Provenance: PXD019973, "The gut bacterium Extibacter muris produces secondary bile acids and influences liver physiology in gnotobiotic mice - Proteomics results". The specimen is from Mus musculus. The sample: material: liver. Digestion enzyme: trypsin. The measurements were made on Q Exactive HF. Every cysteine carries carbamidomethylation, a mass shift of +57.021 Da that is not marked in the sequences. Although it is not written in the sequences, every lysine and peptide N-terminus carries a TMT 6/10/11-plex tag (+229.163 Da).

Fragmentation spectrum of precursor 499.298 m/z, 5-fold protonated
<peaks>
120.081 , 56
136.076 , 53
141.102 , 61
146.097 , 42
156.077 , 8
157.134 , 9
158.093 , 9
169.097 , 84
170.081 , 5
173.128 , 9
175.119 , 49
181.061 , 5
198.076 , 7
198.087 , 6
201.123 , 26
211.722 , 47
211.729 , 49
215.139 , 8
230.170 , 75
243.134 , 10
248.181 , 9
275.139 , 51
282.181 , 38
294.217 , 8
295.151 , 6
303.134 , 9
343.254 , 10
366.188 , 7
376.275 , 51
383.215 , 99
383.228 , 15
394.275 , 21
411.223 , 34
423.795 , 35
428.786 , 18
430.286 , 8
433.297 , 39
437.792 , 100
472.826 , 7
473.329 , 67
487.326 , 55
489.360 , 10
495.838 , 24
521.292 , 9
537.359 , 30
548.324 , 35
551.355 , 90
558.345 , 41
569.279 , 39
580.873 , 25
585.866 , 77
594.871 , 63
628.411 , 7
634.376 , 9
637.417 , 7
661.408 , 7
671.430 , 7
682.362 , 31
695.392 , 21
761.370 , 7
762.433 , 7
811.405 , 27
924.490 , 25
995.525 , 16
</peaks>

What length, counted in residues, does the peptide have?
A total of 19 residues.

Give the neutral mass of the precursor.
In daltons, 2491.454, from (m/z − 1.00728) × 5.

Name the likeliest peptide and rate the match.
KISSVQSIVPALEIAN[Deamidated]AHR 98%

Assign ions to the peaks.
175.119 = y1 | 383.215 = y3 | 569.279 = y5 | 682.362 = y6 | 811.405 = y7 | 924.490 = y8 | 995.525 = y9 | 294.217 = b1++ | 394.275 = b3++ | 437.792 = b4++ | 487.326 = b5++ | 551.355 = b6++ | 594.871 = b7++ | 158.093 = y1-NH3 | 295.151 = y2-NH3 | 366.188 = y3-NH3 | 428.786 = b4-H2O++ | 585.866 = b7-H2O++ | 282.181 = internal-PAL | 411.223 = internal-PALE | 230.170 = tag ion

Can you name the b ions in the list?
b1, b3, b4, b5, b6 and b7.

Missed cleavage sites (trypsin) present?
1 skipped, after K1.

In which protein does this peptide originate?
60 kDa heat shock protein, mitochondrial (Hspd1, P63038), residues 250 to 268.